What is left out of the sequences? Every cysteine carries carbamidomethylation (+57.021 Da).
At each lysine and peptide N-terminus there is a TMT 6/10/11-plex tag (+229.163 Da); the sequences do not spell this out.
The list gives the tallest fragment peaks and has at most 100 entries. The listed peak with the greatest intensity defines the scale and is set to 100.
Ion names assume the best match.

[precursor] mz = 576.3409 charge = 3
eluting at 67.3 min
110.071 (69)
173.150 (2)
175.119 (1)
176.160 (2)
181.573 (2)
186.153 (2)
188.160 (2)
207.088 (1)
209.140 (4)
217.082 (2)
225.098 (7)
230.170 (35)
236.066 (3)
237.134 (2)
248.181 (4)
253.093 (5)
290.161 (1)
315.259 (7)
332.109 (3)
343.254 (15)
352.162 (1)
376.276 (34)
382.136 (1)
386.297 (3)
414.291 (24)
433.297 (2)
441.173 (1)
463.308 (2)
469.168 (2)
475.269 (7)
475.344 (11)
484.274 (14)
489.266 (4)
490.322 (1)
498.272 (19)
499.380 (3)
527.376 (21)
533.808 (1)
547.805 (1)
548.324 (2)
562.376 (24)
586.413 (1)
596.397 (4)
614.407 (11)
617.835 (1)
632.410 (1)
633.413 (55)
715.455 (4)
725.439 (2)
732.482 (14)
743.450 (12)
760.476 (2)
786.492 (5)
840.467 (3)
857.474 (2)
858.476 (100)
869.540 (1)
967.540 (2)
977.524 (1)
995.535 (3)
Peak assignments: y1 +K = 376.28 | y2 +V = 475.34 | y3 +S = 562.38 | y4 +A = 633.41 | y5 +V = 732.48 | y6 +H = 869.54 | b1 +L = 343.25 | b2 +A = 414.29 | b3 +I = 527.38 | b4 +S = 614.41 | b5 +E = 743.45 | b6 +D = 858.48 | b7 +H = 995.54 | b7(2+) = 498.27 | b8(2+) +V = 547.81 | y5-NH3 = 715.46 | y7-NH3 = 967.54 | y7-NH3(2+) = 484.27 | b4-H2O = 596.40 | b5-H2O = 725.44 | b6-H2O = 840.47 | b7-H2O = 977.52 | b7-H2O(2+) = 489.27 | b10-H2O(2+) = 617.84 | a1 = 315.26 | a2 = 386.30 | a3 = 499.38 | a4 = 586.41 | internal HV-CO = 209.14 | internal SE = 217.08 | internal DH-CO = 225.10 | internal HV = 237.13 | internal DH = 253.09 | internal SED = 332.11 | internal DHV = 352.16 | internal EDH = 382.14 | internal SEDH = 469.17 | Imm-H = 110.07 | intact tag = 230.17
Proposed sequence: LAISEDHVASVK
Assignment confidence: 99%
Mods: only the fixed ones
Calculated mass: 1726.0031 Da
Mass error: -1.3 ppm
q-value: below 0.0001
From protein: Echinoderm microtubule-associated protein-like 4 (Eml4, Q3UMY5)
Residues: 52-63

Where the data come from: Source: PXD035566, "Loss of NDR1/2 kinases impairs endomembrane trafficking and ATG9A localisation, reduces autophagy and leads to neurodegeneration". The material is from Mus musculus. Sample details: strain: C57BL/6J background; material: hippocampus; time: postnatal day 20; extract: total proteome (phospho-enrichment flow-through), high-pH reversed-phase fraction; tmt mix: 5 control and 5 Ndr1/2 double knockout hippocampi; fraction: high-pH fraction 4. Enzymatic digestion was performed using trypsin. Fragmentation by HCD; spectra measured on Orbitrap Eclipse.